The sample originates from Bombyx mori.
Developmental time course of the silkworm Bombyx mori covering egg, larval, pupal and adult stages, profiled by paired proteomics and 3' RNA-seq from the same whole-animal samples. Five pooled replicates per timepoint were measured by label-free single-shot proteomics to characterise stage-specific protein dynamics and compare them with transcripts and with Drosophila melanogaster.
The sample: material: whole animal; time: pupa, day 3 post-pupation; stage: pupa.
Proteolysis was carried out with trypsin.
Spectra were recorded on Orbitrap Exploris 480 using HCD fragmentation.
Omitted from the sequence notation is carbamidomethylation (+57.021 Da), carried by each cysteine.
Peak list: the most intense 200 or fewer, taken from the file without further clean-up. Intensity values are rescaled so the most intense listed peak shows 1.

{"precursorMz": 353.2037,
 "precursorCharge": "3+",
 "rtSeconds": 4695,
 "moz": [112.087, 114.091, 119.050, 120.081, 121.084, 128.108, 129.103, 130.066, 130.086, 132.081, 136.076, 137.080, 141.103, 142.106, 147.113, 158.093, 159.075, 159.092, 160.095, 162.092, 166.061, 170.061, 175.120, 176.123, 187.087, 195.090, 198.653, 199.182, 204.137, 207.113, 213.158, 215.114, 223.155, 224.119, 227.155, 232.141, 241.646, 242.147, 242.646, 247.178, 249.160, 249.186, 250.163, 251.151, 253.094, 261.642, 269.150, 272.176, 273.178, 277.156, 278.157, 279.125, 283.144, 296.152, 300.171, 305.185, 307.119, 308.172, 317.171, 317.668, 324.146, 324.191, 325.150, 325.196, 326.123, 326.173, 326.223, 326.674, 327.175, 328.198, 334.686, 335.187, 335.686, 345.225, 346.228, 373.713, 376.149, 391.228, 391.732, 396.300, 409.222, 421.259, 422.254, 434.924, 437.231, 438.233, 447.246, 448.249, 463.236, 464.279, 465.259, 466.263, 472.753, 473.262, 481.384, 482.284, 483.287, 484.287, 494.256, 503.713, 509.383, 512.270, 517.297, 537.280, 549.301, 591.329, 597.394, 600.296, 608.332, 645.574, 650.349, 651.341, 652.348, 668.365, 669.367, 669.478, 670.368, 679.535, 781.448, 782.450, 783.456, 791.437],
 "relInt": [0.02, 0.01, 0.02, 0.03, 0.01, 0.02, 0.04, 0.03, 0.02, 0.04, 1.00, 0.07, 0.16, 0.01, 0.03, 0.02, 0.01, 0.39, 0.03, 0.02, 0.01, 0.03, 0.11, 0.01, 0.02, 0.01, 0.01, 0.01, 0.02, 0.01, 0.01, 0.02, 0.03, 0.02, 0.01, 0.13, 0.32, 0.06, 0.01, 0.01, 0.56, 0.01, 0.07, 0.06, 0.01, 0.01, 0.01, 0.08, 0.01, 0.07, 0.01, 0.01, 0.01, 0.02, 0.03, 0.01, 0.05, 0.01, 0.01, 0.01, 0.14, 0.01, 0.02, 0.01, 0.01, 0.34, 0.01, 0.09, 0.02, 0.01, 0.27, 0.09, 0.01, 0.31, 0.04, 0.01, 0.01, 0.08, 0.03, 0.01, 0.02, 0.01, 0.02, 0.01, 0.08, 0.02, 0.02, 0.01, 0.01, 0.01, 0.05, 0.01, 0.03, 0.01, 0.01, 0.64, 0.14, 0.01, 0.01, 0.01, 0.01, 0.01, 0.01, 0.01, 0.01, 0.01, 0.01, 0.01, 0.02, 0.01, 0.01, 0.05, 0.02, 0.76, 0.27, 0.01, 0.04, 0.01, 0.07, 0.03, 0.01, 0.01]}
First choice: IYIWHLGR
Match confidence: 99%
PTMs: none
Elemental formula: C52H76N14O10
Explained intensity: 87%
Bond coverage: 6 of 7
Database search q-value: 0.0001
Taxon: Bombyx mori
Measured neutral mass: 1056.589 Da
Ion assignments:
112.087 immonium R-NH3
136.076 immonium Y
137.080 immonium Y 13C
158.093 y1-NH3
159.092 immonium W
160.095 immonium W 13C
175.120 y1
176.123 y1 13C
215.114 y2-NH3
223.155 int(HL-CO)
232.141 y2
241.646 y4²⁺
242.147 y4²⁺ 13C
242.646 y4²⁺ 13C2
249.160 a2
250.163 a2 13C
251.151 int(HL)
272.176 int(IW-CO)
273.178 int(IW-CO) 13C
277.156 b2
278.157 b2 13C
296.152 int(WH-CO)
300.171 int(IW)
308.172 int(HLG)
324.146 int(WH)
325.150 int(WH) 13C
326.173 y5-NH3²⁺
326.674 y5-NH3²⁺ 13C
327.175 y5-NH3²⁺ 13C2
328.198 y3-NH3
334.686 y5²⁺
335.187 y5²⁺ 13C
335.686 y5²⁺ 13C2
345.225 y3
346.228 y3 13C
391.228 y6²⁺
391.732 y6²⁺ 13C
437.231 int(IWH)
438.233 int(IWH) 13C
463.236 int(YIW)
465.259 y4-NH3
466.263 y4-NH3 13C
482.284 y4
483.287 y4 13C
484.287 y4 13C2
494.256 int(WHLG)
600.296 int(YIWH)
651.341 y5-NH3
652.348 y5-NH3 13C
668.365 y5
669.367 y5 13C
670.368 y5 13C2
781.448 y6
782.450 y6 13C
783.456 y6 13C2